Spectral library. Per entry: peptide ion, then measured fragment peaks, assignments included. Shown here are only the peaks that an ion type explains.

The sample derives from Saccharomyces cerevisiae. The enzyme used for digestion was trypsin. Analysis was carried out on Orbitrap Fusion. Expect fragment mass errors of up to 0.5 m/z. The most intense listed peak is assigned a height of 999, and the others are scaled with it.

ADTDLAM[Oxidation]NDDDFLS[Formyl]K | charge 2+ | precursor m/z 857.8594
288.14 32 <b3>
403.20 56 <b4>
488.24 104 <a5>
516.37 106 <b5>
522.39 71 <y4>
569.46 43 <b6-H2O>
587.32 119 <b6>
734.39 106 <b7>
752.42 114 <y6>
765.01 113 <y13^2>
822.78 999 <y14^2>
848.31 200 <b8>
981.51 252 <y8>
982.56 58 <y8+i>
1078.50 41 <b10>
1128.58 293 <y9>
1129.58 132 <y9+i>
1193.56 36 <b11>
1199.64 448 <y10>
1200.63 158 <y10+i>
1312.68 69 <y11>
1313.68 22 <y11+i>
1340.57 32 <b12>
1427.77 40 <y12>
1453.73 42 <b13>
1454.71 14 <b13+i>
ID confidence: very likely

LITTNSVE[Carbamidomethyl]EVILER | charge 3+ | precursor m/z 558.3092
175.14 20 <y1>
199.21 57 <a2>
227.16 72 <b2>
265.69 36 <y4^2>
304.18 292 <y2>
328.21 40 <b3>
356.23 40 <b7-H2O^2>
380.02 124 <y6^2>
417.27 602 <y3>
418.28 148 <y3+i>
458.33 256 <b8^2>
473.23 105 <y7^2>
514.07 167 <b9-H2O^2 or y8-NH3^2>
523.01 327 <b9^2>
530.38 999 <y4>
531.34 192 <y4+i>
572.45 237 <b10^2>
629.12 579 <b11^2>
685.40 250 <b12^2>
712.44 55 <b7-NH3>
724.14 100 <y12^2>
729.53 109 <b7>
750.17 53 <b13^2>
758.48 331 <y6>
759.53 97 <y6+i>
898.49 24 <b8-NH3>
915.45 41 <b8>
944.58 95 <y7>
945.69 59 <y7+i>
1044.59 173 <b9>
1045.64 106 <b9+i>
1143.54 83 <b10>
1144.70 35 <b10+i>
1256.64 24 <b11>
1257.67 13 <b11+i>
ID confidence: very likely

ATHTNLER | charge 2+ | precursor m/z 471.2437
173.14 38 <b2>
175.11 87 <y1>
266.12 33 <y4^2>
292.13 71 <b3-H2O>
304.21 49 <y2>
310.24 119 <b3>
385.19 999 <y6^2>
435.95 244 <y7^2>
462.14 921 <prec-H2O^2>
525.23 22 <b5>
531.28 168 <y4>
532.32 37 <y4+i>
632.38 501 <y5>
633.36 129 <y5+i>
638.32 30 <b6>
749.33 29 <b7-H2O>
767.39 55 <b7>
768.33 18 <b7+i>
769.44 132 <y6>
770.43 49 <y6+i>
ID confidence: near certain

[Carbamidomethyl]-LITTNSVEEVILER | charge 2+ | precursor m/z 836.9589
256.24 343 <a2>
284.21 211 <b2>
304.16 87 <y2>
385.19 256 <b3>
386.16 50 <b3+i>
417.26 569 <y3>
418.25 97 <y3+i>
468.28 164 <b4-H2O>
530.38 563 <y4>
531.28 152 <y4+i>
582.35 89 <b5-H2O>
600.36 103 <b5>
601.35 35 <b5+i>
629.48 199 <y5>
687.42 114 <b6>
688.35 51 <b6+i>
758.53 124 <y6>
768.46 260 <b7-H2O>
828.21 442 <prec-H2O^2>
869.54 67 <y7-H2O>
887.54 407 <y7>
888.48 203 <y7+i>
915.47 74 <b8>
986.52 135 <y8>
1044.54 128 <b9>
1045.52 81 <b9+i>
1073.68 293 <y9>
1074.63 250 <y9+i>
1126.66 73 <b10-NH3>
1143.62 360 <b10>
1144.63 279 <b10+i>
1187.66 322 <y10>
1188.64 191 <y10+i>
1256.68 399 <b11>
1257.70 195 <b11+i>
1288.75 187 <y11>
1289.74 109 <y11+i>
1369.84 88 <b12>
1370.94 80 <b12+i>
1371.65 39 <y12-H2O>
1372.79 101 <y12-NH3>
1373.85 68 <y12-NH3+i>
1389.76 999 <y12>
1390.77 535 <y12+i>
1498.81 89 <b13>
1499.85 72 <b13+i>
ID confidence: very likely